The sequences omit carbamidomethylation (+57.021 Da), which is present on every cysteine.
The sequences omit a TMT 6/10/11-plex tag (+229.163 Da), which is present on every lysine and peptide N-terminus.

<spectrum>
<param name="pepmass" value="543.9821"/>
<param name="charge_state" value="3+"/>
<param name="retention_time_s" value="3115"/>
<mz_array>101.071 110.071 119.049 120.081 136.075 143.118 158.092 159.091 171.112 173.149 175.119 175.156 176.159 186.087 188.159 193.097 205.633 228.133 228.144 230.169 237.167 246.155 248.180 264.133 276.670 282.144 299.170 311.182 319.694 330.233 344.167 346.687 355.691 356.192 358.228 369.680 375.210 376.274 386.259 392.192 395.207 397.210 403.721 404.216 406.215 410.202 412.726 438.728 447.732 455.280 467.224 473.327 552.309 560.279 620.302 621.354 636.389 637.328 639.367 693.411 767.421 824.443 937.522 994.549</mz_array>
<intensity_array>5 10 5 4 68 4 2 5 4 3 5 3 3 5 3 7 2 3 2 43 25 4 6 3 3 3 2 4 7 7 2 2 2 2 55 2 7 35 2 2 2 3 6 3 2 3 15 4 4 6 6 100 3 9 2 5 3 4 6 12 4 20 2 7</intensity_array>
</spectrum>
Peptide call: QPPSQGLGYPK, near certain, 99%
PTMs: only the fixed ones
Molecular formula: C69[13C]8H122N16[15N]2O20
Calculated mass: 1628.9292 Da
Mass error: -2.9 ppm
Bonds covered: 9 of 10
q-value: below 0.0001
Source protein: Protein PRRC2A (Prrc2a, Q7TSC1)
Protein's organism: Mus musculus
What each peak is:
376.274,y1
473.327,y2
237.167,y2^2
636.389,y3
693.411,y4
358.228,b1
455.280,b2
639.367,b4
767.421,b5
824.443,b6
937.522,b7
994.549,b8
621.354,b4-H2O
330.233,a1
143.118,internal GL-CO
158.092,internal QG-CO
171.112,internal GL
186.087,internal QG
228.133,internal GLG
264.133,internal PPS-H2O
282.144,internal PPS
299.170,internal QGL
356.192,internal QGLG
410.202,internal PPSQ
467.224,internal PPSQG
101.071,immonium Q
136.075,immonium Y
230.169,intact tag

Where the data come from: The sample derives from Mus musculus. Conditions of this sample: material: CD4+ T cell blasts; extract: streptavidin affinity purification; mixed: p110δ-AviTag vs control pull-down, unstimulated vs TCR-stimulated. The sample was digested using trypsin. The peptide ions were fragmented by HCD; the mass spectrometer was Q Exactive Plus.